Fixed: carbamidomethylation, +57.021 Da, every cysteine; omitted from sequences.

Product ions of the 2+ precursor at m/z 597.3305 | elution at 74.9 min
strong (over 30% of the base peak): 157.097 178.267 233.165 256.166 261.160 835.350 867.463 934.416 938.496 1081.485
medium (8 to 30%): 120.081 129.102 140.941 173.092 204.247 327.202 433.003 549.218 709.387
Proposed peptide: [Carbamyl]-LVASAYSIAQK
Match confidence: possible, 40%
Next best: none
Fragment ions: 709.387 (y6) | 867.463 (y8) | 938.496 (y9) | 157.097 (b1) | 256.166 (b2) | 327.202 (b3) | 129.102 (a1)

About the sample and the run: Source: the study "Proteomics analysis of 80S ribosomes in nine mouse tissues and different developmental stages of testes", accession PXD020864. This sample is of Mus musculus origin. Proteins were proteolysed with trypsin. The measurements used Orbitrap Fusion Lumos as the mass spectrometer and HCD for fragmentation.